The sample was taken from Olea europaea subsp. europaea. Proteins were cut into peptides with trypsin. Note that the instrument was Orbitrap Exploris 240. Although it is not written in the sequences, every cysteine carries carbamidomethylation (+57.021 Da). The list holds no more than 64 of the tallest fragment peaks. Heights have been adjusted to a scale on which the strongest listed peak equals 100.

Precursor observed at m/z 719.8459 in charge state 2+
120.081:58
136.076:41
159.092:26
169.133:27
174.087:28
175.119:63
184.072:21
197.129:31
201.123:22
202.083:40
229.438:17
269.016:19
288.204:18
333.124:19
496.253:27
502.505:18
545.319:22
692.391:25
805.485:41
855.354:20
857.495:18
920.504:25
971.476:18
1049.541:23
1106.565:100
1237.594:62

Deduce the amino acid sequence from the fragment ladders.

For the precursor at m/z 719.8459 in charge state 2+, the neutral mass is 1437.677 Da.

With water plus a proton (19.018) as the starting point, the y ladder from the C-terminus reads:
y1 175.119: +156.101 = R
y2 288.204: +113.085 = L/I
y4 545.319: +257.115 = maybe A + W, or E + Q; order not shown
y5 692.391: +147.072 = F
y6 805.485: +113.094 = L/I
y7 920.504: +115.019 = D
y8 1049.541: +129.037 = E
y9 1106.565: +57.024 = G
y10 1237.594: +131.029 = M
From the final y ion to the full peptide (MH+): 201.09 = maybe N + S; order not shown

The b series goes from the N-terminus, and its starting value is a proton (1.007):
b2 202.083: +201.076 = maybe N + S; order not shown
b3 333.124: +131.041 = M

Result: <201.076>MGEDLF<257.115>LR, incomplete where a mass is shown. L stands for leucine or isoleucine, which have the same mass.

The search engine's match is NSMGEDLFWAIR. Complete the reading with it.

Gap 201.076 -> NS (201.075)
Gap 257.115 -> WA (257.116)
Its calculated mass is 1437.671 Da, and the precursor gives 1437.677.

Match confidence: confident, 99%
Interpreted peaks: 120.081: immonium F, 159.092: immonium W, 174.087: a2, 175.119: y1, 184.072: b2-H2O, 202.083: b2, 288.204: y2, 333.124: b3, 545.319: y4, 692.391: y5, 805.485: y6, 920.504: y7, 1049.541: y8, 1106.565: y9, 1237.594: y10